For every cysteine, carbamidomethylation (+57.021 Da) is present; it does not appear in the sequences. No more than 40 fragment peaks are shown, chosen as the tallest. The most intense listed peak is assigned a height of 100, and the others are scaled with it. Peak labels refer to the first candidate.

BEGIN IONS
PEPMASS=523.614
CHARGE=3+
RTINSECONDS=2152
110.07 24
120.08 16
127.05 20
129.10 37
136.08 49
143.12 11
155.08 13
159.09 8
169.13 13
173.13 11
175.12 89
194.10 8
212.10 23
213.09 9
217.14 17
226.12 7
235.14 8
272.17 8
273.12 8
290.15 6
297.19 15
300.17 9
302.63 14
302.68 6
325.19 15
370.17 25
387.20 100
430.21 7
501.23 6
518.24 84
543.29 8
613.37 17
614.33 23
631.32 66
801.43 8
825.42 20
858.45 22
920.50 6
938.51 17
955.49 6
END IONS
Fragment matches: 175.12 y1, 290.15 y2, 387.20 y3, 194.10 y3++, 518.24 y4, 631.32 y5, 801.43 y7, 858.45 y8, 430.21 b3, 543.29 b4, 614.33 b5, 825.42 b8, 938.51 b9, 273.12 y2-NH3, 370.17 y3-NH3, 226.12 b2-H2O, 920.50 b9-H2O, 155.08 internal PG, 212.10 internal PGG, 213.09 internal PD, 272.17 internal WL-CO, 300.17 internal WL, 325.19 internal PGGL, 159.09 imm W
Possible peptides:
#1 DKWLAPGGLIMPDR, probability 0.98
Backbone bonds with an ion: 11 of 13
Protein: type I protein arginine methyltransferase (EmuJ_001035900, A0A068YK34)
Organism: Echinococcus multilocularis

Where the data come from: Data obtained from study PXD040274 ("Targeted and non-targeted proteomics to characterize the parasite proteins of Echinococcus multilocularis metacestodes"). Taxonomy: Echinococcus multilocularis. The sample: material: metacestode vesicle tissue; method: nanoLC C18, Q Exactive, data-dependent label-free. The protease used was trypsin. Peptides were fragmented with HCD.